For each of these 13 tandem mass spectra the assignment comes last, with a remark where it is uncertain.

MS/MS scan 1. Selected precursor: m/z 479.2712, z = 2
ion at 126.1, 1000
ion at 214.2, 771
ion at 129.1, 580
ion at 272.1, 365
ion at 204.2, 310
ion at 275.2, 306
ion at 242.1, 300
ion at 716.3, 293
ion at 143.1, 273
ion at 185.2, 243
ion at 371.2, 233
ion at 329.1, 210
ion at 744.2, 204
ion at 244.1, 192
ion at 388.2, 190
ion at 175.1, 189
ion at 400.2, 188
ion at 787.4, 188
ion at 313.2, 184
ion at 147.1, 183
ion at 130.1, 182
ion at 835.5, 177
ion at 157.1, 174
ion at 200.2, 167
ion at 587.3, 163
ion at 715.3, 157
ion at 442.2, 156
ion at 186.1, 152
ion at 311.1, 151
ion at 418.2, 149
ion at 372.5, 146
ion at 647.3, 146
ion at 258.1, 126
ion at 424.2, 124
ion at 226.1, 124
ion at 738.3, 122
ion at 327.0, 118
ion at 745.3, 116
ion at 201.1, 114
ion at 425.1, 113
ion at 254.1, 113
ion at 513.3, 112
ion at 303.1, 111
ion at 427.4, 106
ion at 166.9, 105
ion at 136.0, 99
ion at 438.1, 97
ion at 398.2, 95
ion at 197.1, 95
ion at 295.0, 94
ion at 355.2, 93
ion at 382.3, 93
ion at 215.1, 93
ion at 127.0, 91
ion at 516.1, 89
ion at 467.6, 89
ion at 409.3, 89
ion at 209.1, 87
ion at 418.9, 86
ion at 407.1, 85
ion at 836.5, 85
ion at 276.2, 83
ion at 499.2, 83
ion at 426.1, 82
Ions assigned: 147.1 -> y(1) | 204.2 -> y(2) | 275.2 -> y(3) | 388.2 -> y(4) | 587.3 -> y(6) | 716.3 -> y(7) | 787.4 -> y(8) | 242.1 -> b(2) | 371.2 -> b(3) | 442.2 -> b(4) | 129.1 -> y(1)-H2O | 424.2 -> b(4)-H2O | 143.1 -> a(1) | 214.2 -> a(2)
Peptide matches:
* K(+42.01)AEAQIAGK (0.95)
Share of listed intensity explained: 35%

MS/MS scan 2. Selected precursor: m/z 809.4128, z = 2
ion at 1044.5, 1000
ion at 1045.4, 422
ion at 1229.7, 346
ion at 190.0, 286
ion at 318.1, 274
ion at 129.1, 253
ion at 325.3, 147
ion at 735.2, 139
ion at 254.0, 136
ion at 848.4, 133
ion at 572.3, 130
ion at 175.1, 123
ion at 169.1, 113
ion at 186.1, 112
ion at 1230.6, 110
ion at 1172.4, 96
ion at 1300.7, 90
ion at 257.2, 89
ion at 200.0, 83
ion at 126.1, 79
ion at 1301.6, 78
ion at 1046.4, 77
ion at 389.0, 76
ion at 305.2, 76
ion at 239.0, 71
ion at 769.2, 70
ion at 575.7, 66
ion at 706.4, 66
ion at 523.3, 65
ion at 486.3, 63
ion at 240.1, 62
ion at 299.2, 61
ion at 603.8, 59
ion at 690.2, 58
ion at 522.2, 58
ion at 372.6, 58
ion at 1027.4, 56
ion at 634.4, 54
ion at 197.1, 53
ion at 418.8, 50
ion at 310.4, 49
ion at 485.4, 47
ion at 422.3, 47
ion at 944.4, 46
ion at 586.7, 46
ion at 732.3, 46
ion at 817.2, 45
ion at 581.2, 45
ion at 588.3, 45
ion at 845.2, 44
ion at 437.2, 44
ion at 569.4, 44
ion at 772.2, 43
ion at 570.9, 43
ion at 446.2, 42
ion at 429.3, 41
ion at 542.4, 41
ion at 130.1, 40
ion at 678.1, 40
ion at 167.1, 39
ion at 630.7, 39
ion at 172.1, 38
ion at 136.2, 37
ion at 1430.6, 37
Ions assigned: 175.1 -> y(1) | 485.4 -> y(3) | 572.3 -> y(4) | 735.2 -> y(5) | 848.4 -> y(6) | 1044.5 -> y(8) | 1172.4 -> y(9) | 1229.7 -> y(10) | 1300.7 -> y(11) | 190.0 -> b(1) | 318.1 -> b(2) | 389.0 -> b(3) | 446.2 -> b(4) | 305.2 -> y(2)-NH3 | 1027.4 -> y(8)-NH3 | 429.3 -> b(4)-NH3 | 136.2 -> imm(Y) | 1045.4 -> y(8)+i | 1230.6 -> y(10)+i | 1301.6 -> y(11)+i
Peptide matches:
* (+42.01)-M(+15.99)QAGKPVLYSYFR (0.99)
Share of listed intensity explained: 56%

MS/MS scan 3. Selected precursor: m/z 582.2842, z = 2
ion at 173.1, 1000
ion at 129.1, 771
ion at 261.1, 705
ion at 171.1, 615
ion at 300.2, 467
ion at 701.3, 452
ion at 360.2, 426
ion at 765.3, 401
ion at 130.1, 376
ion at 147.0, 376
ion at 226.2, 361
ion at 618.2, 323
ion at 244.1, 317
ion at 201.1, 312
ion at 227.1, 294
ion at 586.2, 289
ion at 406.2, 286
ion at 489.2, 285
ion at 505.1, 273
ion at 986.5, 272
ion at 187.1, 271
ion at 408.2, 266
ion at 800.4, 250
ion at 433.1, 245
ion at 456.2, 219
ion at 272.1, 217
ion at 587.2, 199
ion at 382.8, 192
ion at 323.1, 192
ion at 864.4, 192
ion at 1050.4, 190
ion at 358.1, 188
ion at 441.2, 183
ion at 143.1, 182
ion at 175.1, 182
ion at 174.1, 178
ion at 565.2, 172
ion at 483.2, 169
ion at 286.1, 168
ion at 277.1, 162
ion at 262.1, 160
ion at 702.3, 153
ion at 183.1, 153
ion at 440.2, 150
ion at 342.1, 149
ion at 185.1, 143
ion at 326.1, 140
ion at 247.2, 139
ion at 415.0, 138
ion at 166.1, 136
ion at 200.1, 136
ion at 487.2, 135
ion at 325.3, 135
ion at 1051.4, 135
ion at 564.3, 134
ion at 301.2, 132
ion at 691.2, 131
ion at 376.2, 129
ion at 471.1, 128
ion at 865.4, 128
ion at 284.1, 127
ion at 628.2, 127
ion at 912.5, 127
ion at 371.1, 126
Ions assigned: 147.0 -> y(1) | 261.1 -> y(2) | 360.2 -> y(3) | 489.2 -> y(4) | 618.2 -> y(5) | 765.3 -> y(6) | 864.4 -> y(7) | 1050.4 -> y(9) | 171.1 -> b(2) | 300.2 -> b(3) | 129.1 -> y(1)-H2O | 244.1 -> y(2)-NH3 | 342.1 -> y(3)-H2O | 143.1 -> a(2) | 272.1 -> a(3) | 371.1 -> a(4) | 865.4 -> y(7)+i | 1051.4 -> y(9)+i
Peptide matches:
* LGEVM(+15.99)EEVNK (0.99)
Share of listed intensity explained: 38%

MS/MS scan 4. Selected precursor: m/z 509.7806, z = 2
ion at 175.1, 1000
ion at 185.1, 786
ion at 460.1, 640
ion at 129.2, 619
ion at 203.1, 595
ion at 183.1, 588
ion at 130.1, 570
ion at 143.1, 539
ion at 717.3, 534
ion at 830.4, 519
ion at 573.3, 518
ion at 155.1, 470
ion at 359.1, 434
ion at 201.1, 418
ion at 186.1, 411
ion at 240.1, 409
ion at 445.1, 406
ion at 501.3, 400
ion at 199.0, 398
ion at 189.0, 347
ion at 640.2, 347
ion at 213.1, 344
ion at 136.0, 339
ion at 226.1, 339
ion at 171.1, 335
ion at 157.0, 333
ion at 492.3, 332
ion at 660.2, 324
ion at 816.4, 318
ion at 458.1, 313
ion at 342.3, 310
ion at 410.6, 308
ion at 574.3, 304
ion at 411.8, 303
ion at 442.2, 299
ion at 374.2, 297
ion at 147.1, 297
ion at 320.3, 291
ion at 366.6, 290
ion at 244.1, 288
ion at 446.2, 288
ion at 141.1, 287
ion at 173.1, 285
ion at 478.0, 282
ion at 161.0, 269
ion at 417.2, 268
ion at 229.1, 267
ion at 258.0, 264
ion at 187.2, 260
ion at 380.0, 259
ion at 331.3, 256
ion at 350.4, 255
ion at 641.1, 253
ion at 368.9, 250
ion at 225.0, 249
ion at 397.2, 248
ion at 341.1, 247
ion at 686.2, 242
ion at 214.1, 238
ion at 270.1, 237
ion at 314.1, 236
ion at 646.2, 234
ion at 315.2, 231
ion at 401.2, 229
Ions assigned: 189.0 -> y(1) | 446.2 -> y(4) | 460.1 -> b(4) | 573.3 -> b(5) | 717.3 -> b(7) | 830.4 -> b(8) | 171.1 -> y(1)-H2O | 270.1 -> b(2)-H2O | 341.1 -> y(3)-H2O or b(3)-H2O | 359.1 -> y(3) or b(3) | 660.2 -> y(6) or b(6)
Peptide matches:
* WTATLSGLK(+42.01) (0.95)
Share of listed intensity explained: 19%

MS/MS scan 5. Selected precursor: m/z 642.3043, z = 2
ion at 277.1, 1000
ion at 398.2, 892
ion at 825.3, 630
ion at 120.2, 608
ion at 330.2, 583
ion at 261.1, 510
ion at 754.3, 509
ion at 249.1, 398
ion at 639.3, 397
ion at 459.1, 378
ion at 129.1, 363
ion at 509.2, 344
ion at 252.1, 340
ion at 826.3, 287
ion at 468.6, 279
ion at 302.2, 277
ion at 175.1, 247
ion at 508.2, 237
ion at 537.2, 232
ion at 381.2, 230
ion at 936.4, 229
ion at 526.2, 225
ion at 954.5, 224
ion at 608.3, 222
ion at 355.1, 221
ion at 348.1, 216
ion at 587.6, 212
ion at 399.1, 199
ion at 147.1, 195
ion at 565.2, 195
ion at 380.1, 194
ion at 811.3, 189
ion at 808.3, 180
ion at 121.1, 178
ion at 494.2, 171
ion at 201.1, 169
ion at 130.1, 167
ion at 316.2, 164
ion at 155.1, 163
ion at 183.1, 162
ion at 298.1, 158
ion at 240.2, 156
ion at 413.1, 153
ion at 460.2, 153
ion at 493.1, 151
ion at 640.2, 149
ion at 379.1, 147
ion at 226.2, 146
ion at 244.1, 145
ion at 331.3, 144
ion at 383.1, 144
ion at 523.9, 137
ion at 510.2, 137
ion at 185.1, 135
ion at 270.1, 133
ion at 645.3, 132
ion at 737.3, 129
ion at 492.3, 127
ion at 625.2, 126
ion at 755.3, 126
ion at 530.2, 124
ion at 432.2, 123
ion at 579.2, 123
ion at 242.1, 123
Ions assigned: 147.1 -> y(1) | 261.1 -> y(2) | 398.2 -> y(3) | 526.2 -> y(4) | 639.3 -> y(5) | 754.3 -> y(6) | 825.3 -> y(7) | 413.1 -> y(7)^2 | 954.5 -> y(8) | 183.1 -> b(2) | 330.2 -> b(3) | 459.1 -> b(4) | 530.2 -> b(5) | 645.3 -> b(6) | 129.1 -> y(1)-H2O | 244.1 -> y(2)-NH3 | 381.2 -> y(3)-NH3 | 509.2 -> y(4)-NH3 | 808.3 -> y(7)-NH3 | 936.4 -> y(8)-H2O | 155.1 -> a(2) | 302.2 -> a(3) | 120.2 -> imm(F) | 399.1 -> y(3)+i | 460.2 -> b(4)+i | 510.2 -> y(4)-NH3+i | 640.2 -> y(5)+i | 755.3 -> y(6)+i | 826.3 -> y(7)+i
Peptide matches:
* (-17.03)-QAFEADIQHNK (0.99)
Share of listed intensity explained: 55%

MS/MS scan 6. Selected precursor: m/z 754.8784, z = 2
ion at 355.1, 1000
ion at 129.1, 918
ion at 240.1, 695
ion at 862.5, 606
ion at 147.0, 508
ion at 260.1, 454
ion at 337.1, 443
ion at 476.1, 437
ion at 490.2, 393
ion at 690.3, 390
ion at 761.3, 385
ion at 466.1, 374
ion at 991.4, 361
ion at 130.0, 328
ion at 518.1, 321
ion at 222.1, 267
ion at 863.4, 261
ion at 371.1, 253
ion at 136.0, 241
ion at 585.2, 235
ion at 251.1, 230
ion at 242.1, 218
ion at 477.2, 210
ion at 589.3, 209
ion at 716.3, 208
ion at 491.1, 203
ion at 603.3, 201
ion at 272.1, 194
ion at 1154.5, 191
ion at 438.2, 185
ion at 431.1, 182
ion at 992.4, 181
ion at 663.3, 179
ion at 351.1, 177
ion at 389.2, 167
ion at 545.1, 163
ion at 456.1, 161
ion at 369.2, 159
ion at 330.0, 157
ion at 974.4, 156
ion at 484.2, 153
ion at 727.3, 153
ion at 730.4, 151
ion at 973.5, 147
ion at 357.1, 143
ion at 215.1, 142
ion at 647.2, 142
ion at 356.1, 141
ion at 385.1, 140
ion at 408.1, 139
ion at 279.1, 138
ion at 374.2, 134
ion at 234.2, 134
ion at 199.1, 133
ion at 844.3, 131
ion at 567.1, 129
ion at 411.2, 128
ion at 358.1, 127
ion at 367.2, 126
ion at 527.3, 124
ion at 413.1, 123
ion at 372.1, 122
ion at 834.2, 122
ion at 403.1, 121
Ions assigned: 147.0 -> y(1) | 260.1 -> y(2) | 389.2 -> y(3) | 476.1 -> y(4) | 589.3 -> y(5) | 690.3 -> y(6) | 761.3 -> y(7) | 862.5 -> y(8) | 991.4 -> y(9) | 1154.5 -> y(10) | 240.1 -> b(2) | 355.1 -> b(3) | 518.1 -> b(4) | 647.2 -> b(5) | 129.1 -> y(1)-H2O | 242.1 -> y(2)-H2O | 371.1 -> y(3)-H2O | 973.5 -> y(9)-H2O | 974.4 -> y(9)-NH3 | 222.1 -> b(2)-H2O | 337.1 -> b(3)-H2O | 490.2 -> a(4) | 136.0 -> imm(Y) | 356.1 -> b(3)+i | 863.4 -> y(8)+i | 992.4 -> y(9)+i
Peptide matches:
* (-17.03)-QKDYETATLSEIK (0.99)
Share of listed intensity explained: 60%

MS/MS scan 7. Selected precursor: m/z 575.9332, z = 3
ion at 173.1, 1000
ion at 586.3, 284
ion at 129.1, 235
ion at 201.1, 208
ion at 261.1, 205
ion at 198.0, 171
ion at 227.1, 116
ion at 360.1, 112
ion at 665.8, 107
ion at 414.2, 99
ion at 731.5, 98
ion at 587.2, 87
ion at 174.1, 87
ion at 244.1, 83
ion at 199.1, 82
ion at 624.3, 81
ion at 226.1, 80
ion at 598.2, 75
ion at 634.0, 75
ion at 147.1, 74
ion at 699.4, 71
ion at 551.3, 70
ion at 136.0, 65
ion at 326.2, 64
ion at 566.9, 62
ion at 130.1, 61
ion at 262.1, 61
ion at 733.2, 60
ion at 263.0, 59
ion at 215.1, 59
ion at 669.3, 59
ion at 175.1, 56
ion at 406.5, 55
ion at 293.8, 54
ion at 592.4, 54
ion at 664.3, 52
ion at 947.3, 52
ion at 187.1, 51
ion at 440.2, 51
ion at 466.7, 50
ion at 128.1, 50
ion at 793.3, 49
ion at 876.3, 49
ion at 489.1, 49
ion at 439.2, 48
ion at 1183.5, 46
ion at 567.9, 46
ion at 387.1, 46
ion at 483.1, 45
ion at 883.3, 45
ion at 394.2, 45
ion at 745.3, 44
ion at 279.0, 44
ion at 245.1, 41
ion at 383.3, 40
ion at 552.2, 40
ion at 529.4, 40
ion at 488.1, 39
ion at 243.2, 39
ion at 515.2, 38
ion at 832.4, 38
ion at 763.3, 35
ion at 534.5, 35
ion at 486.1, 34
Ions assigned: 147.1 -> y(1) | 261.1 -> y(2) | 360.1 -> y(3) | 586.3 -> y(5) | 832.4 -> y(7) | 566.9 -> y(10)^2 | 624.3 -> y(11)^2 | 763.3 -> y(13)^2 | 201.1 -> b(2) | 129.1 -> y(1)-H2O | 243.2 -> y(2)-H2O | 244.1 -> y(2)-NH3 | 173.1 -> a(2) | 587.2 -> y(5)+i
Peptide matches:
* SIMM(+15.99)DGKDVM(+15.99)PEVNK (0.55)
* SIM(+15.99)MDGKDVM(+15.99)PEVNK (0.40)

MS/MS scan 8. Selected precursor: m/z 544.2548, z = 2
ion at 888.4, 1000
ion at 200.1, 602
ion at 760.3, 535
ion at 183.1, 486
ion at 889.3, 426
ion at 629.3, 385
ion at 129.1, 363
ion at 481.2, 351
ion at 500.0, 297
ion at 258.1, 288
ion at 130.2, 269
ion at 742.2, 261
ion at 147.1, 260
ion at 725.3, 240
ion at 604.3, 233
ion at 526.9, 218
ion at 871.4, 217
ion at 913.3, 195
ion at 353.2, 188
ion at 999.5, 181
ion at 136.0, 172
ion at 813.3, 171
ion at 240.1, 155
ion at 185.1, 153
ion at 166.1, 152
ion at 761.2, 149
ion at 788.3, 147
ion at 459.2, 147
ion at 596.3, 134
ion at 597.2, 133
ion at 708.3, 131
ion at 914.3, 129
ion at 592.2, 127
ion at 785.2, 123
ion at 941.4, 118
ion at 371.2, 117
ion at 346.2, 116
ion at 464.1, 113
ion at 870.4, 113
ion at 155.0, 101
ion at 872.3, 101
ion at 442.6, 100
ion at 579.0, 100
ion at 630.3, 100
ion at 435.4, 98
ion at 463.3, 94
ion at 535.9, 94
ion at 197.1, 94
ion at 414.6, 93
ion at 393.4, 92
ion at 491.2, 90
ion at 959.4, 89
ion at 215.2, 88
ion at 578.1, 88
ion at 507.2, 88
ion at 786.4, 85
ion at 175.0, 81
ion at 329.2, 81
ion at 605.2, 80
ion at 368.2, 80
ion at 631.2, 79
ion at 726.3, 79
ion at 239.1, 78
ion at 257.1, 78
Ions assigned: 147.1 -> y(1) | 459.2 -> y(3) | 760.3 -> y(5) | 888.4 -> y(6) | 959.4 -> y(7) | 200.1 -> b(2) | 629.3 -> b(5) | 941.4 -> b(7) | 129.1 -> y(1)-H2O | 870.4 -> y(6)-H2O | 871.4 -> y(6)-NH3 | 183.1 -> b(2)-NH3 | 481.2 -> b(4)-NH3 | 913.3 -> a(7) | 630.3 -> b(5)+i | 761.2 -> y(5)+i | 872.3 -> y(6)-NH3+i | 889.3 -> y(6)+i
Peptide matches:
* QAKK(+42.01)MMT(+79.97)K (0.65)
* QAK(+42.01)KMMT(+79.97)K (0.25)

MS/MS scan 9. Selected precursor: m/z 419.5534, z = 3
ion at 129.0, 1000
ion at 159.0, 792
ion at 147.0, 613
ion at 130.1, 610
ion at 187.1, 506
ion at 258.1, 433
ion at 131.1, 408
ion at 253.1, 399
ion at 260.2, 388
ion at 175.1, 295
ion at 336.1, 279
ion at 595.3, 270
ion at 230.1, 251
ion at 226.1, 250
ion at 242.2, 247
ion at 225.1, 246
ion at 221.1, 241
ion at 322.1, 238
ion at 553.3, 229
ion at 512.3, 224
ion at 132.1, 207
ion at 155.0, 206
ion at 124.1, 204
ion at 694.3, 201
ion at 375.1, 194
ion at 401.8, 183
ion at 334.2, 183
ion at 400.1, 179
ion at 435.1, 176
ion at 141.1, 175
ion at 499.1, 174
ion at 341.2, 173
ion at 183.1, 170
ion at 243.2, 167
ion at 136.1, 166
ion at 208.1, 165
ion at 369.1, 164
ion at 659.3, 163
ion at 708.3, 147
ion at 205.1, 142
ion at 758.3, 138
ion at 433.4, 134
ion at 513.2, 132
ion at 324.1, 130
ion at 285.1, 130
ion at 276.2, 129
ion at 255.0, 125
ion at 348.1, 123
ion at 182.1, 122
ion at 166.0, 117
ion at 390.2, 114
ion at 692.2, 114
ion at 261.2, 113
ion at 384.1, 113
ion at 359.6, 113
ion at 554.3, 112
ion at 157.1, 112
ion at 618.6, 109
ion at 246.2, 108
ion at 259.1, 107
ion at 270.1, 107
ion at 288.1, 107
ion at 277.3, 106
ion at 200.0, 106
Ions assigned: 147.0 -> y(1) | 260.2 -> y(2) | 375.1 -> y(3) | 512.3 -> y(4) | 659.3 -> y(5) | 758.3 -> y(6) | 129.0 -> y(1)-H2O | 225.1 -> b(2)-NH3 | 285.1 -> a(3) | 242.2 -> b(2) or y(2)-H2O | 159.0 -> imm(W)
Peptide matches:
* LQAWVM(+15.99)HDIK (0.99)
Share of listed intensity explained: 29%

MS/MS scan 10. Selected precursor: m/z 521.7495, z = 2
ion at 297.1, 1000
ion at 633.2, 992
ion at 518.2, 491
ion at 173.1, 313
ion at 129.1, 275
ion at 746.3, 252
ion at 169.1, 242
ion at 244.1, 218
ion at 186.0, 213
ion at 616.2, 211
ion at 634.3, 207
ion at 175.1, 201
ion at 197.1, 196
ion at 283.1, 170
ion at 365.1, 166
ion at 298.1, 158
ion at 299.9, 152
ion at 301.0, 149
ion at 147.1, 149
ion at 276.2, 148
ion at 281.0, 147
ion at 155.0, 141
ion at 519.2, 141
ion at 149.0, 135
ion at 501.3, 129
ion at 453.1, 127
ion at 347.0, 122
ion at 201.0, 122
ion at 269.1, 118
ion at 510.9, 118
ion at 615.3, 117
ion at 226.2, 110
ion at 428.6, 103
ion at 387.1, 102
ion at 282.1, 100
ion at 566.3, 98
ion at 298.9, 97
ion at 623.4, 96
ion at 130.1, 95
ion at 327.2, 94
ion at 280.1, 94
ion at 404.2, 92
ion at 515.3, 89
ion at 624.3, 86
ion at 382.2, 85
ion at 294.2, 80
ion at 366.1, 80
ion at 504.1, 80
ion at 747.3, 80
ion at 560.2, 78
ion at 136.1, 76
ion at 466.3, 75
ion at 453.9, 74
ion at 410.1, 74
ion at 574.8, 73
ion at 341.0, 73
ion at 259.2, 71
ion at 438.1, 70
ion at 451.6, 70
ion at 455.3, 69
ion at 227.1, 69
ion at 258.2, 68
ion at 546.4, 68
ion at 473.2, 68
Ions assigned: 175.1 -> y(1) | 276.2 -> y(2) | 404.2 -> y(3) | 518.2 -> y(4) | 633.2 -> y(5) | 746.3 -> y(6) | 466.3 -> y(8)^2 | 169.1 -> b(2) | 297.1 -> b(3) | 410.1 -> b(4) | 258.2 -> y(2)-H2O | 259.2 -> y(2)-NH3 | 387.1 -> y(3)-NH3 | 615.3 -> y(5)-H2O | 616.2 -> y(5)-NH3 | 280.1 -> b(3)-NH3 | 269.1 -> a(3) | 519.2 -> y(4)+i | 634.3 -> y(5)+i | 747.3 -> y(6)+i
Peptide matches:
* (-17.03)-QGQIDNQTR (0.99)
Share of listed intensity explained: 47%

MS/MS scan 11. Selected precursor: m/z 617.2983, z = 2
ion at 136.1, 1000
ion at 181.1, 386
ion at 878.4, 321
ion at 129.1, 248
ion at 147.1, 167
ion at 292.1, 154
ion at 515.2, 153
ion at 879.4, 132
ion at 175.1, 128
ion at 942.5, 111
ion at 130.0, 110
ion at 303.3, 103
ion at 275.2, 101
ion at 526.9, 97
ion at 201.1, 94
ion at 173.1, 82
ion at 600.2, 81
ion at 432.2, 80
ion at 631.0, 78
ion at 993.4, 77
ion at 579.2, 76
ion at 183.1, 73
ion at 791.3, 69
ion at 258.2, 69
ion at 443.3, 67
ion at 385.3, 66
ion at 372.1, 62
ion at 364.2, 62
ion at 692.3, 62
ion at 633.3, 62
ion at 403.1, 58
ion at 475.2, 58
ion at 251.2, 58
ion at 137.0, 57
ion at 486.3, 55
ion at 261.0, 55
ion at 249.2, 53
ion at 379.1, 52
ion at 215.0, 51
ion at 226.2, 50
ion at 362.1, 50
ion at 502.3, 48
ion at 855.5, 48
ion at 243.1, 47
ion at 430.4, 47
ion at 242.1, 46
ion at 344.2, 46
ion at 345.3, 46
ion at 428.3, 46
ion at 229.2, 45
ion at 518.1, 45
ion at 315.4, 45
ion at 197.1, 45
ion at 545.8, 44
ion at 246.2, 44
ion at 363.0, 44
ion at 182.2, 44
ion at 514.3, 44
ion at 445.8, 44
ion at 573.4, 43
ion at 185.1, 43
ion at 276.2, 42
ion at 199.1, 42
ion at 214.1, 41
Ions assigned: 147.1 -> y(1) | 246.2 -> y(2) | 303.3 -> y(3) | 432.2 -> y(4) | 579.2 -> y(5) | 692.3 -> y(6) | 855.5 -> y(7) | 942.5 -> y(8) | 292.1 -> b(2) | 379.1 -> b(3) | 129.1 -> y(1)-H2O | 229.2 -> y(2)-NH3 | 526.9 -> y(9)-H2O^2 | 275.2 -> b(2)-NH3 | 362.1 -> b(3)-NH3 | 514.3 -> a(4)
Peptide matches:
* YQSYIM(+15.99)EGVK (0.99)
Share of listed intensity explained: 25%

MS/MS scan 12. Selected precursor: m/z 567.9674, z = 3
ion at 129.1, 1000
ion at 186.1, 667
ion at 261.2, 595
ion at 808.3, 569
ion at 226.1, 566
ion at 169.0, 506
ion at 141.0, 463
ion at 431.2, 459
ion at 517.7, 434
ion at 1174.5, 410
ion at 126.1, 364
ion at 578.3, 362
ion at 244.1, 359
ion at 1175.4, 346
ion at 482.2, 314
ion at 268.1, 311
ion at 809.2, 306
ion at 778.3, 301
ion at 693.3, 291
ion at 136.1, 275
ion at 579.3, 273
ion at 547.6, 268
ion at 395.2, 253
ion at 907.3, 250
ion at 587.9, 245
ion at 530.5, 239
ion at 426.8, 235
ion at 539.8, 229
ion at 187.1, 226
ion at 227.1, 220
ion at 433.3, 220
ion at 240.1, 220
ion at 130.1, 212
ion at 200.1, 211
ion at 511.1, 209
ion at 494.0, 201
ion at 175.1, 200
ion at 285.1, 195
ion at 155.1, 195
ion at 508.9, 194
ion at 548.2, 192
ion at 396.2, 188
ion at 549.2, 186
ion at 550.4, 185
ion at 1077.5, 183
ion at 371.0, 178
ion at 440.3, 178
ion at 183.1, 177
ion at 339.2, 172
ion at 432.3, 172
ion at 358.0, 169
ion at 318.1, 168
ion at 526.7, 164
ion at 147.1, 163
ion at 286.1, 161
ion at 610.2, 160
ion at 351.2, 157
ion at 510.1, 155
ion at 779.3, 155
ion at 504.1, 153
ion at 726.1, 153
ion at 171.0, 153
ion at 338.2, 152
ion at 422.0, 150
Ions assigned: 147.1 -> y(1) | 261.2 -> y(2) | 431.2 -> y(3) | 578.3 -> y(4) | 693.3 -> y(5) | 808.3 -> y(6) | 907.3 -> y(7) | 1077.5 -> y(9) | 1174.5 -> y(10) | 587.9 -> y(10)^2 | 186.1 -> b(2) | 285.1 -> b(3) | 778.3 -> b(14)^2 | 129.1 -> y(1)-H2O | 244.1 -> y(2)-NH3 | 169.0 -> b(2)-NH3 | 511.1 -> y(8)^2 or b(5)-NH3 | 432.3 -> y(3)+i | 809.2 -> y(6)+i | 1175.4 -> y(10)+i
Peptide matches:
* ANVDKPGLVDDFK(+42.01)NK (0.99)
Share of listed intensity explained: 44%

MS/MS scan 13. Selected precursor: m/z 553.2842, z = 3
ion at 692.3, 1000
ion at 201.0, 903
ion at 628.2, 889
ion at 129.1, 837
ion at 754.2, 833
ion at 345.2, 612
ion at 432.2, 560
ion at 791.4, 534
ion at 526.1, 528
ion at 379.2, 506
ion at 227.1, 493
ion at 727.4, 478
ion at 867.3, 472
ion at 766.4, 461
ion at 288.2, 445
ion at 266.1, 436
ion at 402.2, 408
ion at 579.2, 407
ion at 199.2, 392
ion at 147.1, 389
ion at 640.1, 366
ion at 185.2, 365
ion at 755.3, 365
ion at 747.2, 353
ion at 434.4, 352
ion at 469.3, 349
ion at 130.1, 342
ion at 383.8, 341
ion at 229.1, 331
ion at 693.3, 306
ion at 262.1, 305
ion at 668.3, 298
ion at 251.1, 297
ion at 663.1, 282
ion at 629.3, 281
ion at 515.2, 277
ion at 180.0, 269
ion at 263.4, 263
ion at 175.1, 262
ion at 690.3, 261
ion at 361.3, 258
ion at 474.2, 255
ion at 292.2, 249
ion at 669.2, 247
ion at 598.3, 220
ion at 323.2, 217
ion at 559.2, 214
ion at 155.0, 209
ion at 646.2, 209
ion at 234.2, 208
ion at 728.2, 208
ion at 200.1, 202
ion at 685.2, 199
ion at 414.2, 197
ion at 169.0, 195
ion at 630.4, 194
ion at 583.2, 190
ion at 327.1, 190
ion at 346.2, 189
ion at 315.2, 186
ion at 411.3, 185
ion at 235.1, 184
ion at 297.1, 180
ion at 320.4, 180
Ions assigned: 147.1 -> y(1) | 345.2 -> y(3) | 432.2 -> y(4) | 579.2 -> y(5) | 692.3 -> y(6) | 791.4 -> y(7) | 266.1 -> b(2) | 379.2 -> b(3) | 526.1 -> b(4) | 583.2 -> b(5) | 292.2 -> b(5)^2 | 754.2 -> b(7) | 867.3 -> b(8) | 434.4 -> b(8)^2 | 129.1 -> y(1)-H2O | 327.1 -> y(3)-H2O | 414.2 -> y(4)-H2O | 361.3 -> b(3)-H2O | 640.1 -> b(6) or y(12)^2 | 693.3 -> y(6)+i | 755.3 -> b(7)+i
Peptide matches:
* HQLM(+15.99)GGNLVIM(+15.99)SPTK (0.99)
Share of listed intensity explained: 42%

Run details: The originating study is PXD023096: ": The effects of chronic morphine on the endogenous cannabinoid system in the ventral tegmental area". Derived from Rattus norvegicus. Recorded on Orbitrap Fusion Lumos. Fragment m/z values are accurate only to about 0.5.